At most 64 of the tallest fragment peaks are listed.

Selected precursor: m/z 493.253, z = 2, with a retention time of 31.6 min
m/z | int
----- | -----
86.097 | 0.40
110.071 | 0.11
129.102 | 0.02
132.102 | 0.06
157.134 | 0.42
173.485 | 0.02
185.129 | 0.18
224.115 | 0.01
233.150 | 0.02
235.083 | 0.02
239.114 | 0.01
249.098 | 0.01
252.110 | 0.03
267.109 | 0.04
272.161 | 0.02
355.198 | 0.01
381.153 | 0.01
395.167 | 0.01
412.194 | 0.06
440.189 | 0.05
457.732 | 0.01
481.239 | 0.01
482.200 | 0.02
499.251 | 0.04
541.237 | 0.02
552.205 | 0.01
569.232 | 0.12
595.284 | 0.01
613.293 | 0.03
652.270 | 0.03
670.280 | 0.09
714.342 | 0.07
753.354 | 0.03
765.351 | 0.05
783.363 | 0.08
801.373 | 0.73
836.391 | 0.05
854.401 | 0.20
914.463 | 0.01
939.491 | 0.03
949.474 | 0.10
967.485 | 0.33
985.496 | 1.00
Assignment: ALSTNHETI
Est. probability: 99%
Alternatives: none
Modifications: none
Formula: C41H68N12O16
Calculated mass: 984.4876 Da
Matched intensity: 80%
Bond coverage: 7 of 8
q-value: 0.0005
Residues the ladder does not order: H6-E7
Peak annotations: immonium L/I 86.097, immonium H 110.071, y1 132.102, a2 157.134, b2 185.129, internal NH-28 224.115, y2 233.150, internal HE-28 239.114, internal HE-18 249.098, internal NH 252.110, internal HE 267.109, b3 272.161, b4-18 355.198, internal NHE 381.153, internal STNH 440.189, y8^2 457.732, y4-18 481.239, internal TNHE 482.200, y4 499.251, y5-18 595.284, y5 613.293, y6 714.342, b7 753.354, y7-18 783.363, y7 801.373, b8-18 836.391, b8 854.401, y8 914.463, precursor 985.496

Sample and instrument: The sample comes from Homo sapiens. Experimental condition: run type: fraction series; strain: SK-N-MC expressing HLA-A*02:01; material: cells; health: Ewing sarcoma; treatment: untreated; extract: HLA class I peptides (bb7.2 immunoprecipitation); fraction: 2. The analysis was done without digesting the sample with a protease. MS instrument: Orbitrap Fusion.